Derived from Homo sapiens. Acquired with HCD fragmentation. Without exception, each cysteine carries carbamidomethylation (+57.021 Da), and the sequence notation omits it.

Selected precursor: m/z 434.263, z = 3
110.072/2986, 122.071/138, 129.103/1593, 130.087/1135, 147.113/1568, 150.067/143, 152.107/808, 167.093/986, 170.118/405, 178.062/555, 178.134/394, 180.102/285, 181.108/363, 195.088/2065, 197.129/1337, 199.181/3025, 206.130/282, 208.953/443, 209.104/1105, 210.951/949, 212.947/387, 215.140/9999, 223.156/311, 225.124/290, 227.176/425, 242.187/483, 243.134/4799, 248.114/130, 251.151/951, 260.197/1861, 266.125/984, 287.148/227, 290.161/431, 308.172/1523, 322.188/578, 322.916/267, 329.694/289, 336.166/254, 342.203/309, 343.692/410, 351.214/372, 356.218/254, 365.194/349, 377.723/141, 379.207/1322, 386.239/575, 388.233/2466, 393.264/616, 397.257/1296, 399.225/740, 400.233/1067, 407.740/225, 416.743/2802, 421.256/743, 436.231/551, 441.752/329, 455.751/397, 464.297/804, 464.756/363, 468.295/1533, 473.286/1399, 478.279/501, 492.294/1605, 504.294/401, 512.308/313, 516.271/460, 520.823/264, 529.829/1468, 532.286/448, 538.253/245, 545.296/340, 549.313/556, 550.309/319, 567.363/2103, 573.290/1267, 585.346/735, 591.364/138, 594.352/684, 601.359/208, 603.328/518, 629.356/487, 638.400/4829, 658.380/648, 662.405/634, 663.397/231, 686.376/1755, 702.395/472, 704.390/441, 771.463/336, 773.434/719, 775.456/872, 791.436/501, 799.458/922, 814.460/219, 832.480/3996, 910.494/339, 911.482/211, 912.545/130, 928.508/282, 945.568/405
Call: LELIGHAVAHLK
Confidence in the match: confident
Alternative assignments: none close
Elemental formula: C60H101N17O15
Share of listed intensity explained: 68%
Organism: Homo sapiens
Residues whose order the peaks leave open: none
Fragment matches: 215.140 (a2); 638.400 (y6); 243.134 (b2); 832.480 (y8); 199.181 (int. LI-CO); 110.072 (imm. H); 416.743 (y8++); 388.233 (y7++); 567.363 (y5); 195.088 (int. GH); 260.197 (y2); 129.103 (y1-H2O); 147.113 (y1); 468.295 (y4); 308.172 (int. IGH); 529.829 (y10++); 473.286 (y9++); 379.207 (int. IGHA); 397.257 (y3); 130.087 (y1-NH3); 209.104 (int. HA); 167.093 (int. GH-CO); 266.125 (int. GHA); 251.151 (int. HL); 775.456 (y7); 421.256 (int. LIGH); 585.346 (y11-H2O++); 594.352 (y11++); 322.188 (int. AHL); 242.187 (y2-H2O); 227.176 (int. LI); 945.568 (y9); 181.108 (int. HA-CO); 365.194 (int. GHAV); 223.156 (int. HL-CO); 225.124 (b2-H2O); 356.218 (b3)